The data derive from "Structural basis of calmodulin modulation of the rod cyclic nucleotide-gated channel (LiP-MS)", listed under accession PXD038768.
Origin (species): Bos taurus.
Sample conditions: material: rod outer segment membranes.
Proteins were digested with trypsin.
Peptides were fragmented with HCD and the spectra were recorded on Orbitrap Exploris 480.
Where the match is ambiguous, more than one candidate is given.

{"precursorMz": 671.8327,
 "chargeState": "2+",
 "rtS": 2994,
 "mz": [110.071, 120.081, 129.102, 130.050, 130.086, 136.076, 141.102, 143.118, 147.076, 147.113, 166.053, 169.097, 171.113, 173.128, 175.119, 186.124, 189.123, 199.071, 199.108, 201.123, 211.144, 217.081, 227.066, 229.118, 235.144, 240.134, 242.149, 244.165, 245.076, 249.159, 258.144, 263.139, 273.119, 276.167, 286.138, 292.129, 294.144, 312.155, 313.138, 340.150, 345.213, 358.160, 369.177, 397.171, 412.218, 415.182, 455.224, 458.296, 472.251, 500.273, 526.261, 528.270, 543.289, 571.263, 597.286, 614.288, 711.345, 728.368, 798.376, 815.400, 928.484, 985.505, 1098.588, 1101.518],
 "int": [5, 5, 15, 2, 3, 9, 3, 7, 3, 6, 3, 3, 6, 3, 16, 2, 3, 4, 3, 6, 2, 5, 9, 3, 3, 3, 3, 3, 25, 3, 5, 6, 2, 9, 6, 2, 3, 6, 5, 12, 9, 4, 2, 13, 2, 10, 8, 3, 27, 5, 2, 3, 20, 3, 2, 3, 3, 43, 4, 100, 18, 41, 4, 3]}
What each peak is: internal-AP-CO at 141.102, internal-LG-CO at 143.118, internal-AP at 169.097, internal-LG at 171.113, internal-LS-CO at 173.128, y1 at 175.119, internal-LS at 201.123, a2 at 217.081, b2-H2O at 227.066, internal-DL at 229.118, internal-APA at 240.134, b2 at 245.076, internal-GLS at 258.144, internal-SGQ at 273.119, internal-DLG at 286.138, b3-H2O at 340.150, b3 at 358.160, internal-APAE at 369.177, b4-H2O at 397.171, b4 at 415.182, y4-NH3 at 455.224, y4 at 472.251, a5 at 500.273, y5-NH3 at 526.261, b5 at 528.270, y5 at 543.289, b6-H2O at 597.286, y7-NH3 at 711.345, y7 at 728.368, y8-NH3 at 798.376, y8 at 815.400, y9 at 928.484, y10 at 985.505, y11 at 1098.588
What it could be:
- EDLGLSGQAPAER (near certain)
Modified residues: none; Monoisotopic mass: 1341.6525 Da; Precursor mass error: -1.2 ppm; Backbone bonds with an ion: 8 of 12; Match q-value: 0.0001; Protein match: G protein-coupled receptor 37 (GPR37, Q0VD43); Position in protein: 406-418; Taxon: Bos taurus; Precursor neutral mass: 1341.651 Da; Residues the ladder does not order: E1-D2, G7-Q8, P10-E12